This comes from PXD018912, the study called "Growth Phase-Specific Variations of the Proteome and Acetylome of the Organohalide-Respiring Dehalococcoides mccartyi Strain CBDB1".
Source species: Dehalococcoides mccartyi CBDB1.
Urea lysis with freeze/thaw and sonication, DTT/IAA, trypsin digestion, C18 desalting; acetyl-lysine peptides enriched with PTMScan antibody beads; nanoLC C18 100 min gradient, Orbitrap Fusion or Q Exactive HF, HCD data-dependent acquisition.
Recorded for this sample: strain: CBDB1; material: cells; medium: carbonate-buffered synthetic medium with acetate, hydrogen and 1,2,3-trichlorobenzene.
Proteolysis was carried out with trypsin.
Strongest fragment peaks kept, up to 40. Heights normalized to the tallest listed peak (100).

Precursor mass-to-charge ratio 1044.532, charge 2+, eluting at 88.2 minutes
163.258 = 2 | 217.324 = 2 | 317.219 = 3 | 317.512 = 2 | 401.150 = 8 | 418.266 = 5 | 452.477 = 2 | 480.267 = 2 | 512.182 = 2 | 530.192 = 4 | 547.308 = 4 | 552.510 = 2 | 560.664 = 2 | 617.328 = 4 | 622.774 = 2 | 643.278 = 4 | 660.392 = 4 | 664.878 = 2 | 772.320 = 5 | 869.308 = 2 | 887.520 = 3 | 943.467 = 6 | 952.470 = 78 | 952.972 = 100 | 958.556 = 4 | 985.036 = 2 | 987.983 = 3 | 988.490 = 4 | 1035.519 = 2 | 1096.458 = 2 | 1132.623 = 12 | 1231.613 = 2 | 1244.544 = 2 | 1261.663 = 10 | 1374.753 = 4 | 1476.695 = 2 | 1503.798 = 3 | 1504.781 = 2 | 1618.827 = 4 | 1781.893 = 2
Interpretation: LAPGMDELESSAQVLETGIK (99%)
Monoisotopic mass: 2087.0456 Da
Matched intensity: 86%
Backbone bonds with an ion: 13 of 19
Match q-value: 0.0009
Protein's organism: Dehalococcoides mccartyi
Order not shown by the fragments: P3-M5, Q13-V14, G18-K20
Assignments:
y3: 317.219
int(PGMD): 401.150
y4: 418.266
int(PGMDE): 530.192
y5: 547.308
int(PGMDEL): 643.278
y6: 660.392
y8: 887.520
y18-18^2: 943.467
y18^2: 952.470
y18^2+i: 952.972
y9: 958.556
y19^2: 987.983
y19^2+i: 988.490
precursor-18^2: 1035.519
y11: 1132.623
y12: 1261.663
y13: 1374.753
y14: 1503.798
y15: 1618.827